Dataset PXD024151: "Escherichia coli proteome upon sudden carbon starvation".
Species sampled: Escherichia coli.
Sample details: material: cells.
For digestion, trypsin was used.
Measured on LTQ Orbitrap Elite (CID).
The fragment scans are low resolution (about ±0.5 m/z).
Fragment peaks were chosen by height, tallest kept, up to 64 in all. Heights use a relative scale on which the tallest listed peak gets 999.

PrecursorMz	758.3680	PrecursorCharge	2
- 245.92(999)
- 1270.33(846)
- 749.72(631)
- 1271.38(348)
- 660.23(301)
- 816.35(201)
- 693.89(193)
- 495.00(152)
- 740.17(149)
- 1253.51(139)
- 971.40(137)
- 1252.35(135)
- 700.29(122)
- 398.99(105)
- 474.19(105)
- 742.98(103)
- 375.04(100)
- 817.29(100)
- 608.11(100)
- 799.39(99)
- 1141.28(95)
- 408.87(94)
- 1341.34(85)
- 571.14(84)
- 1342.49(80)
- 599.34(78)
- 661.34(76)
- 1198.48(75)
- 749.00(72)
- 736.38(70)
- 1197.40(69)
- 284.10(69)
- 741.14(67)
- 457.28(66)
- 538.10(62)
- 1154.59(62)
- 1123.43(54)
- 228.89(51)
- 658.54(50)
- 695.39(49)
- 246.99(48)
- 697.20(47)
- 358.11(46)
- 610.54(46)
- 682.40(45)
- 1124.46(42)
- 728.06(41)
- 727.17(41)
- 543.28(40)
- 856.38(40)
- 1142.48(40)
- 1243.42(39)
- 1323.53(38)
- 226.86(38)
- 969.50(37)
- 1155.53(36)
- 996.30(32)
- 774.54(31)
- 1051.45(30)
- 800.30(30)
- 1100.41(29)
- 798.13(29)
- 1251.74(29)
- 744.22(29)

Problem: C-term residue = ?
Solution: Arginine (R).

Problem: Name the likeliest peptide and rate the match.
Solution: EATPEGDRWVEAR, 99%

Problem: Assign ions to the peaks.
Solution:
228.89 → y2-17
245.92 → y2
284.10 → b3-18
358.11 → y3-17
375.04 → y3
398.99 → b4
408.87 → y6^2
474.19 → y4
495.00 → y8^2
571.14 → b10^2
608.11 → y10^2
660.23 → y5
661.34 → y5 M+1
693.89 → y12^2
700.29 → b7
798.13 → y6-18
799.39 → y6-17
800.30 → y6-17 M+1
816.35 → y6
817.29 → y6 M+1
856.38 → b8
971.40 → y8-17
1100.41 → y9-17
1123.43 → b10-18
1141.28 → b10
1197.40 → y10-17
1252.35 → b11-18
1253.51 → b11-17
1270.33 → b11
1271.38 → b11 M+1
1323.53 → b12-18
1341.34 → b12
1342.49 → b12 M+1

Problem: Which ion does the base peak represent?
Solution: m/z 245.92 is assigned as y2, that is, the last 2 residues (AR), charge 1+.

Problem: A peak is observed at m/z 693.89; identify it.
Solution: m/z: 693.89 | Ion: y12^2 | Description: the last 12 residues (ATPEGDRWVEAR), charge 2+

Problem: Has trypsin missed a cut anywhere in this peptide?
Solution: 1 found, after R8.

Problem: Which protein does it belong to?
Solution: Molybdopterin synthase catalytic subunit (moaE, P30749), residues 128 to 140.